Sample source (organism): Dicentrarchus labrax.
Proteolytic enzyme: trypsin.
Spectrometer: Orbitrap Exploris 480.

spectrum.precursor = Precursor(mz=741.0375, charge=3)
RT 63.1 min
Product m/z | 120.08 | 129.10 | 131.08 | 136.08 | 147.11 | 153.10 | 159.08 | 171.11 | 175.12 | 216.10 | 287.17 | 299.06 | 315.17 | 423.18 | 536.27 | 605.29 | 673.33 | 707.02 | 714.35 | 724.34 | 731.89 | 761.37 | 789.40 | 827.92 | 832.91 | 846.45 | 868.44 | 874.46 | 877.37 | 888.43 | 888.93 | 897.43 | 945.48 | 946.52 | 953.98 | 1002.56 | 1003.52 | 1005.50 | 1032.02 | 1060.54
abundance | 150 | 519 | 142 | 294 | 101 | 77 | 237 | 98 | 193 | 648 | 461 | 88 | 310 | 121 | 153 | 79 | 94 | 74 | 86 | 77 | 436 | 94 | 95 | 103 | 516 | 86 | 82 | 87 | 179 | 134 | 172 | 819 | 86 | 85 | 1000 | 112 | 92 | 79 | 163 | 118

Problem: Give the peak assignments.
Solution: 120.08 = immonium F | 131.08 = a(2)+ | 159.08 = b(2)+ | 175.12 = y(1)+ | 216.10 = b(3)+ | 287.17 = a(4)+ | 315.17 = b(4)+ | 731.89 = y(12)++ | 789.40 = y(13)++ | 832.91 = y(14)++ | 888.43 = y(15)-H2O++ | 888.93 = y(15)-NH3++ | 897.43 = y(15)++ | 953.98 = y(16)++ | 1003.52 = y(17)++ | 1032.02 = y(18)++ | 1060.54 = y(19)++

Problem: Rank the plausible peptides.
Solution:
1. TGGVIESDGTSRDFHINLFR	0.99